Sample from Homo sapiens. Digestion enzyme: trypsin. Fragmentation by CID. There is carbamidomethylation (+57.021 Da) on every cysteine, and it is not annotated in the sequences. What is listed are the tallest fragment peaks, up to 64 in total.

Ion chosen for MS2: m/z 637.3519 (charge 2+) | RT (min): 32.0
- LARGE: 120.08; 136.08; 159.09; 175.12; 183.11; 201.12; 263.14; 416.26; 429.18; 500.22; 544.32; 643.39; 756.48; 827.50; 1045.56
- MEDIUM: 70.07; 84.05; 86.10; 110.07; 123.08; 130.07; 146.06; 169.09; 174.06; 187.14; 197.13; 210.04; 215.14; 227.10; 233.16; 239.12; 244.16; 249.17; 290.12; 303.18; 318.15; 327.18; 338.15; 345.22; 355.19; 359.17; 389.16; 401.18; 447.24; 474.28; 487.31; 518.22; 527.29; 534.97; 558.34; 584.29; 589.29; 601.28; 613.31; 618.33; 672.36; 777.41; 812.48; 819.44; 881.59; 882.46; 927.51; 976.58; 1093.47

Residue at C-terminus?
Residue: arginine (R).

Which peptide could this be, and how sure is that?
1) EVW(+31.99)ALVQAGIR	90%

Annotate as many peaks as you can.
y(5) at 544.32 | y(6) at 643.39 | a(2) at 201.12 | b(3)-H2O at 429.18 | b(4)-H2O at 500.22 | y(7) at 756.48 | imm W at 159.09 | y(8) at 827.50 | y(4) at 416.26 | y(9) at 1045.56 | y(1) at 175.12 | y(3) at 345.22 | imm L/I at 86.10 | b(4) at 518.22 | y(5)-NH3 at 527.29

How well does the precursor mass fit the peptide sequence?
The calculated m/z equals 637.3486; accordingly, the error equals +5.2 ppm.

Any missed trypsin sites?
None were missed.

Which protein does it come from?
Fatty acid synthase (FASN, P49327), residues 1809 to 1819.